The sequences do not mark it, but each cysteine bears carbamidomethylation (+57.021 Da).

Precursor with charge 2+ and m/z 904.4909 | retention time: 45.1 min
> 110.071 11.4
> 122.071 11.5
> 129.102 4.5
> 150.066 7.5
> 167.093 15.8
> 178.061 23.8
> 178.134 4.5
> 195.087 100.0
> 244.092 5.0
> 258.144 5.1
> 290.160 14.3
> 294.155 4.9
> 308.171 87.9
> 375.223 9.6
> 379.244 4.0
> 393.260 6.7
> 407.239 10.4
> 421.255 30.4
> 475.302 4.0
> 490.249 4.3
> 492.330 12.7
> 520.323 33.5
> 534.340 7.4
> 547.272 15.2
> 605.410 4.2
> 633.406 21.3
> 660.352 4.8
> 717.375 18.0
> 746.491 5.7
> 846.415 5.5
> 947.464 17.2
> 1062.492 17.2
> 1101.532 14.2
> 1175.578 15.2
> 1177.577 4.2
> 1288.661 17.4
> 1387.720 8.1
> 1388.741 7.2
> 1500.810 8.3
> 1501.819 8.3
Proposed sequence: GHILVLLDTEGLGDVEK - near certain, 99%
Molecular formula: C80H134N20O27; Calculated monoisotopic mass: 1806.9727 Da; Bond coverage: 13 of 16; Protein match: Guanylate-binding protein 1 (GBP1, P32455); Precursor neutral mass: 1806.967 Da; Order not shown by the fragments: G1-H2, V15-K17
Peak assignments:
ion	m/z
b2	195.09
b3	308.17
b5	520.32
b4	421.26
b6	633.41
y7	717.38
y12	1288.66
y9	947.46
y10	1062.49
a2	167.09
y5	547.27
y11	1175.58
b3-H2O	290.16
a5	492.33
imm. H	110.07
y3	375.22
y14 13C	1501.82
y14	1500.81
y13	1387.72
a4	393.26
b7	746.49
y8	846.42
y2-H2O	258.14
y6	660.35
y1-H2O	129.10
y4	490.25
a6	605.41

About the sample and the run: This sample is of Homo sapiens origin. Fragmentation used: HCD.